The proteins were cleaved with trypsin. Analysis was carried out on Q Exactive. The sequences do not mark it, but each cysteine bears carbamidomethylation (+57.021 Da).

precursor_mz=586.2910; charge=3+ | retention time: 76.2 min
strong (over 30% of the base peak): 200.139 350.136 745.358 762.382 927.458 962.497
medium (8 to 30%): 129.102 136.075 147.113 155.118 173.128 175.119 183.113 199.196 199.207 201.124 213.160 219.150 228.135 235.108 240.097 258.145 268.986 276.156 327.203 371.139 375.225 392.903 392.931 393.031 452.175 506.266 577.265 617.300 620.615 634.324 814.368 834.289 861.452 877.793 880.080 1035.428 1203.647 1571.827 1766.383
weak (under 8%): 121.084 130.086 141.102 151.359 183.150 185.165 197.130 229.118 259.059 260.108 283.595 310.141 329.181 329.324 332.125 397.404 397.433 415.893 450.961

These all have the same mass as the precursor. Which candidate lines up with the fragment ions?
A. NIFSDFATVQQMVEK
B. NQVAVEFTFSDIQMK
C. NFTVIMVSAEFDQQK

NIFSDFATVQQMVEK, option A.

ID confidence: 99%
Identified fragments: 129.102 y1-18; 130.086 y1-17; 147.113 y1; 200.139 a2; 228.135 b2; 258.145 y2-18; 276.156 y2; 329.181 internal-TVQ; 332.125 internal-FSD-18; 350.136 internal-FSD; 375.225 y3; 506.266 y4; 577.265 b5; 617.300 y5-17; 634.324 y5; 745.358 y6-17; 762.382 y6; 861.452 y7; 962.497 y8